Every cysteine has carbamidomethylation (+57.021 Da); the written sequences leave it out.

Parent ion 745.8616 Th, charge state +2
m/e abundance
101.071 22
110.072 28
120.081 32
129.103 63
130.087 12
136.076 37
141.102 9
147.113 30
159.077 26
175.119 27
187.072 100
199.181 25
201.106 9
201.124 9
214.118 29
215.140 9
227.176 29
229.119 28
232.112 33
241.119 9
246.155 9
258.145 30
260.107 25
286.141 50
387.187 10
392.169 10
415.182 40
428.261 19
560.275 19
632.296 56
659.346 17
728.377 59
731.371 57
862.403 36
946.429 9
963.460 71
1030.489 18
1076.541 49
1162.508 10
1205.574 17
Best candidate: DAVELTMVNNEQK [firm]
Error: +0.3 ppm | Organism: Trypanosoma brucei | Measured neutral mass: 1489.709 Da
Peaks accounted for: y1 = 147.113 | y5 = 632.296 | y6 = 731.371 | y7 = 862.403 | y8 = 963.460 | y9 = 1076.541 | y10 = 1205.574 | b2 = 187.072 | b3 = 286.141 | b4 = 415.182 | y1-H2O = 129.103 | y1-NH3 = 130.087 | y3-NH3 = 387.187 | y8-NH3 = 946.429 | a2 = 159.077 | a3 = 258.145 | int. VE-CO = 201.124 | int. VN = 214.118 | int. LT = 215.140 | int. VE = 229.119 | immonium Q = 101.071

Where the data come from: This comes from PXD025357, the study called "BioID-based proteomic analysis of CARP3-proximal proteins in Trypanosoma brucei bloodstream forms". The sample originates from Trypanosoma brucei. The sample: material: cells; time: bloodstream form. Protease used: trypsin. The peptides were measured on Q Exactive. The software merged each recognised isotope cluster into one peak at charge 1.